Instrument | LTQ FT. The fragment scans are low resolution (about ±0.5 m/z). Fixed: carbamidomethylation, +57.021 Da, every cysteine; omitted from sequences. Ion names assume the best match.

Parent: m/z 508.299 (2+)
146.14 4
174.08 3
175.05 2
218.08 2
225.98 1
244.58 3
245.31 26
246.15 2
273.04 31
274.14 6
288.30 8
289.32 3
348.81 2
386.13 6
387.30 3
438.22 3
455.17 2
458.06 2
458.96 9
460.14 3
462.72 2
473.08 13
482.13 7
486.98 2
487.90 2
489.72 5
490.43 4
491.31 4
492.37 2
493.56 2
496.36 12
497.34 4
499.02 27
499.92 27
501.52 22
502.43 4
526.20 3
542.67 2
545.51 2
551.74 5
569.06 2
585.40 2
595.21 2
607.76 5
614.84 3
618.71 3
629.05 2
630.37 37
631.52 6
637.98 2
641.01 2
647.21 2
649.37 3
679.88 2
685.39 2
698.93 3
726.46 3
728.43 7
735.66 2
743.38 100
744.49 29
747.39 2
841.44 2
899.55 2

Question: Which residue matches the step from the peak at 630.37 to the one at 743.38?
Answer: Observed difference: 113.01. Matching residue: leucine or isoleucine (L/I). Residue mass: 113.08.

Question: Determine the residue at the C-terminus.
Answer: R, arginine.

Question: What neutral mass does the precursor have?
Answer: 1014.583 Da. Working: subtract the proton mass 1.00728 from the m/z, then multiply by 2.

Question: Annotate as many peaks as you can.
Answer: 273.04 b(2), 274.14 y(2), 386.13 b(3), 482.13 b(4)-NH3, 630.37 y(6), 631.52 y(6) iso1, 743.38 y(7), 744.49 y(7) iso1, 841.44 b(8)

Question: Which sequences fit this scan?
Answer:
1. K(ox)QLP(ox)AATVR (0.98)

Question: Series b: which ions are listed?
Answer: b2, b3 and b8.